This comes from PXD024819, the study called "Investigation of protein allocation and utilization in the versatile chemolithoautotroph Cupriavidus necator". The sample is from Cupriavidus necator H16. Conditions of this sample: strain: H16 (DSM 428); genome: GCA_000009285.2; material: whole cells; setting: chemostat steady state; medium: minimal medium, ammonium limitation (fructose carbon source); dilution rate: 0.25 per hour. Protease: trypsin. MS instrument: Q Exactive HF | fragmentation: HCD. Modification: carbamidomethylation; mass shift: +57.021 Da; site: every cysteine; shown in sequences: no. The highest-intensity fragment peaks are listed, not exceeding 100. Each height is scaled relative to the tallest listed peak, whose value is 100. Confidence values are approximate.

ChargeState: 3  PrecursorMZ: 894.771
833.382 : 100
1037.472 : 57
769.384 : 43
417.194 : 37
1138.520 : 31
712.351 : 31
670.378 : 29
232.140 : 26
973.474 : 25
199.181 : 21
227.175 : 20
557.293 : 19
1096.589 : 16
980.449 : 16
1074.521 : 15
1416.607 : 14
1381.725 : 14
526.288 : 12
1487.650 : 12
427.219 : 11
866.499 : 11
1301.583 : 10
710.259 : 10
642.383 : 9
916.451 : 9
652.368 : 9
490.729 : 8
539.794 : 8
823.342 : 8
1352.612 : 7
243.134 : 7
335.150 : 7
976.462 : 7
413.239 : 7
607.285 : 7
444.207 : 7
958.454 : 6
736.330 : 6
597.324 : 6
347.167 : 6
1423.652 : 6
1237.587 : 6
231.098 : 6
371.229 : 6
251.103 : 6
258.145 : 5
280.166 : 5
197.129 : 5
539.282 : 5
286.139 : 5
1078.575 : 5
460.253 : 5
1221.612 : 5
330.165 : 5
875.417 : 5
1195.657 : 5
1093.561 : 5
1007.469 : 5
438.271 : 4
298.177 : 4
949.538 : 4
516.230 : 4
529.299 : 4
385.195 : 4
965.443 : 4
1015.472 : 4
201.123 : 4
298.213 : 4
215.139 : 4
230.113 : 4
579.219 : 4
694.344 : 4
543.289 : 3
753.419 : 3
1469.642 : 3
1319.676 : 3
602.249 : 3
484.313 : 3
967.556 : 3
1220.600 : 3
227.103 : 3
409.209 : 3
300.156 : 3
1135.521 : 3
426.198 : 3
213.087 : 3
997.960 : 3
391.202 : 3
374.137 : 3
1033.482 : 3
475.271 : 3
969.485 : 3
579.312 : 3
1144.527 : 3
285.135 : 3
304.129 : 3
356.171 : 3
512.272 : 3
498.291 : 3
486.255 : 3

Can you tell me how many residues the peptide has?
Length: 25 residues.

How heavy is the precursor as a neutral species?
2681.291 Da [(m/z − 1.00728) × 3].

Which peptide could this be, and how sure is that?
LLADSGLPVTEVADYTGFPEM[+15.9949]LDGR (0.99)

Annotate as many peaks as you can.
m/z 232.14: y2
m/z 347.17: y3
m/z 460.25: y4
m/z 607.29: y5
m/z 736.33: y6
m/z 833.38: y7
m/z 417.19: y7²⁺
m/z 980.45: y8
m/z 490.73: y8²⁺
m/z 1037.47: y9
m/z 1138.52: y10
m/z 1301.58: y11
m/z 1416.61: y12
m/z 1487.65: y13
m/z 227.18: b2
m/z 298.21: b3
m/z 413.24: b4
m/z 557.29: b6
m/z 670.38: b7
m/z 866.50: b9
m/z 1096.59: b11
m/z 1195.66: b12
m/z 1381.73: b14
m/z 543.29: y5-CH4SO
m/z 769.38: y7-CH4SO
m/z 385.20: y7-CH4SO²⁺
m/z 916.45: y8-CH4SO
m/z 973.47: y9-CH4SO
m/z 1074.52: y10-CH4SO
m/z 1237.59: y11-CH4SO
m/z 1352.61: y12-CH4SO
m/z 1423.65: y13-CH4SO
m/z 1469.64: y13-H2O
m/z 997.96: y18-H2O²⁺
m/z 539.28: b6-H2O
m/z 652.37: b7-H2O
m/z 949.54: b10-H2O
m/z 1078.58: b11-H2O
m/z 199.18: a2
m/z 529.30: a6
m/z 642.38: a7
m/z 197.13: int PV
m/z 201.12: int VT
m/z 213.09: int TE-H2O
m/z 227.10: int PE
m/z 231.10: int TE
m/z 258.15: int SGL
m/z 280.17: int PVT-H2O
m/z 286.14: int VAD
m/z 298.18: int PVT
m/z 300.16: int LAD
m/z 330.17: int VTE
m/z 374.14: int PEM[+15.9949]
m/z 427.22: int PVTE
m/z 526.29: int PVTEV
m/z 597.32: int PVTEVA
m/z 602.25: int PEM[+15.9949]LD

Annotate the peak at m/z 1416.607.
m/z 1416.607 represents y12, namely the last 12 residues (DYTGFPEMLDGR), charge 1+.

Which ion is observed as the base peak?
You are looking at y7 at m/z 833.382, which corresponds to the last 7 residues (PEMLDGR), charge 1+.

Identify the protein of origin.
Bifunctional purine biosynthesis protein PurH (purH, Q0KEC0), residues 38 to 62.